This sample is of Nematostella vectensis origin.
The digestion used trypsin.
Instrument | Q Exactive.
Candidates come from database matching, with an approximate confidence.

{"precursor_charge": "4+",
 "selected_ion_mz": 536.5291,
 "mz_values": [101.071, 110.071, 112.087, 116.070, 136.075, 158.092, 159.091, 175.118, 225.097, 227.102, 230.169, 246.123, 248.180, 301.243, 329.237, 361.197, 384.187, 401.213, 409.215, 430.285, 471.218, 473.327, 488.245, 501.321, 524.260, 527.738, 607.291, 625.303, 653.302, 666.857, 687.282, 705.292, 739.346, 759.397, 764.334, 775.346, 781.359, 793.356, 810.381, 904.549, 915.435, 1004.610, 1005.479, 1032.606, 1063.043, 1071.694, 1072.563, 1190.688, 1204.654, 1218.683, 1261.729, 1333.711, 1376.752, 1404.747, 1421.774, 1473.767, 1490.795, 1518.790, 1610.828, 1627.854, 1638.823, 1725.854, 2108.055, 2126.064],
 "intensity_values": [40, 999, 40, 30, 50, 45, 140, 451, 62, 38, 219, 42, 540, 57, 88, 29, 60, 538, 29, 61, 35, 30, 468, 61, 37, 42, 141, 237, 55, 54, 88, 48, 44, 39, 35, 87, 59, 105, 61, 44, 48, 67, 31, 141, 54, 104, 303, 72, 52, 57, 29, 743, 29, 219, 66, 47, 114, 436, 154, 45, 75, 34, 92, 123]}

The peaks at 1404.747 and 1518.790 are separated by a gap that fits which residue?
The match is asparagine (N): gap 114.043, residue mass 114.043.

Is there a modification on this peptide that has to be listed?
Yes. Reportable: a TMT 6/10/11-plex tag on K2.

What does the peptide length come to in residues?
A total of 17 residues.

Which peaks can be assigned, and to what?
y1 +R 175.12 | y3 +PE 401.21 | y4 +S 488.25 | y5 +H 625.30 | y6 +N 739.35 | y7 +A 810.38 | y14++ 793.36 | b8 1032.61 | b9 +W 1218.68 | b10 +D 1333.71 | b11 +A 1404.75 | b12 +N 1518.79 | y1-NH3 158.09 | y3-NH3 384.19 | y4-NH3 471.22 | y5-H2O 607.29 | b13-NH3 1638.82 | b14-NH3 1725.85 | HS internal 225.10 | PE internal 227.10 | immonium Q 101.07 | immonium H 110.07 | immonium R-NH3 112.09 | immonium W 159.09 | tag ion 230.17

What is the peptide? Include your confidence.
TK[TMT6plex]VTASSQWDANHSPER (confidence 0.90)

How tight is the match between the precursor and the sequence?
The m/z calculates to 536.5237, so the error is +10.1 ppm.

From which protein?
F5/8 type C domain-containing protein (NEMVEDRAFT_v1g239698, A7RP38), residues 144 to 160 (shared; other genes: 1).